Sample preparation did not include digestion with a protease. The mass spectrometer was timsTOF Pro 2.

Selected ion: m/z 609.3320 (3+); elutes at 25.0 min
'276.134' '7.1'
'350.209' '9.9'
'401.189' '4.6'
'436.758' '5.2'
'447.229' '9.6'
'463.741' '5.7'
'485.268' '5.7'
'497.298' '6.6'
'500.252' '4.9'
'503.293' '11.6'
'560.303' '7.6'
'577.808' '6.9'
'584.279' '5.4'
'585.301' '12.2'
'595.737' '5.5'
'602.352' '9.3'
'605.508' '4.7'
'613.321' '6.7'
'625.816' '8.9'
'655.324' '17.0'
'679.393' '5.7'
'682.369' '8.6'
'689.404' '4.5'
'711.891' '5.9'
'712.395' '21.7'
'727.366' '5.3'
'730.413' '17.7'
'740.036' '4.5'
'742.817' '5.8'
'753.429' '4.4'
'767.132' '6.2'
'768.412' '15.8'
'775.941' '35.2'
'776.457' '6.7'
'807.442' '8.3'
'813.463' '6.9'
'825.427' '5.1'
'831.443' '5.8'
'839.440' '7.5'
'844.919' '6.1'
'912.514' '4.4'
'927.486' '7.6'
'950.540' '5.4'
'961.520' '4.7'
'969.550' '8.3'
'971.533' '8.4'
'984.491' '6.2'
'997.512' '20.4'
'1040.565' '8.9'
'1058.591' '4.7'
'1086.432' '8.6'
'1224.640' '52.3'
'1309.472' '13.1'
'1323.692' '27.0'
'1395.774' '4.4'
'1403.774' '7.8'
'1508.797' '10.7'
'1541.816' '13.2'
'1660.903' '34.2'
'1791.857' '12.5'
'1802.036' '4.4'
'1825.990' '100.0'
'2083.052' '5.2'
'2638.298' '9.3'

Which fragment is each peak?
* 447.229 = y3 +KYH
* 584.279 = y4 +H
* 655.324 = y5 +A
* 768.412 = y6 +L
* 839.440 = y7 +A
* 463.741 = y8 2+ +S
* 997.512 = y9 +A
* 1224.640 = y12 +AGV
* 1323.692 = y13 +V
* 711.891 = y14 2+ +V
* 775.941 = y15 2+ +K
* 276.134 = b2 +FQ
* 503.293 = b4 +KV
* 602.352 = b5 +V
* 730.413 = b7 +AG
* 1058.591 = b11
* 1660.903 = y16-H2O
* 831.443 = y16-NH3 2+
* 712.395 = b7-H2O
* 969.550 = b10-H2O
* 1040.565 = b11-H2O
* 1825.990 = precursor
* 500.252 = internal AHKY

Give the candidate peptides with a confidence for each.
FQKVVAGVASALAHKYH [0.99]

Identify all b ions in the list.
b2, b4, b5, b7 and b11.

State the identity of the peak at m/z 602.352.
The ion observed at m/z 602.352 is b5. It represents the first 5 residues (FQKVV), charge 1+.

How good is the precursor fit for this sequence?
Calculation gives m/z 609.3406, hence an error of -14.1 ppm.